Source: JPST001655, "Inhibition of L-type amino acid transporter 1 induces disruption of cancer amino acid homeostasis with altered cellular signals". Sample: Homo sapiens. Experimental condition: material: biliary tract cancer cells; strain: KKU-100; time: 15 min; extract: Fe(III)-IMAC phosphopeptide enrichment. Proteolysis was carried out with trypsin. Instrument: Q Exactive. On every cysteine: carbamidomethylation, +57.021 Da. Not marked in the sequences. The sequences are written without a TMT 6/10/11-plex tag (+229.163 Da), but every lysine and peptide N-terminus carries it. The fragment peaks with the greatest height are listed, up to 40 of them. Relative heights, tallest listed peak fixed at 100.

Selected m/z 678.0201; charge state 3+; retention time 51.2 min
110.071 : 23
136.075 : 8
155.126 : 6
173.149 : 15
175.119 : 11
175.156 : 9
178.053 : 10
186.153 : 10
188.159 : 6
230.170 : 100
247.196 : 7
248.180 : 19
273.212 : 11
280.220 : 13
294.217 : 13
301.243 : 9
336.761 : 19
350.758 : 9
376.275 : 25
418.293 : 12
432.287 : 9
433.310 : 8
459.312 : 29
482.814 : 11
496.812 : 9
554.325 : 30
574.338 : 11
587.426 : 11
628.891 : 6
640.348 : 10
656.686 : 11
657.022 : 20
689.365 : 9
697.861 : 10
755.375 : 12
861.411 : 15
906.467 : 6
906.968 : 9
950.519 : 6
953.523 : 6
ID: KIYEDGDDDM[+15.9949]K (prob. 0.99)
PTMs: oxidation on M10; Precursor error: -2.7 ppm; Share of listed intensity explained: 60%; From protein: Calcyclin-binding protein (CACYBP, Q9HB71); Residues: 197-207; Order taken from the database: G6-D7
Ion assignments:
| m/z | ion |
|---|---|
| 230.17 | whole tag |
| 554.33 | b5^2 |
| 459.31 | y2-64 |
| 376.28 | y1 |
| 657.02 | precursor-64^3 M+1 |
| 861.41 | y6-64 |
| 294.22 | b1^2 |
| 755.38 | b9^2 |
| 574.34 | y3-64 |
| 587.43 | b1 |
| 656.69 | precursor-64^3 |
| 640.35 | b7^2 |
| 697.86 | b8^2 |
| 432.29 | b3^2 |
| 496.81 | b4^2 |
| 689.37 | y4-64 |
| 350.76 | b2^2 |
| 136.08 | Y immonium |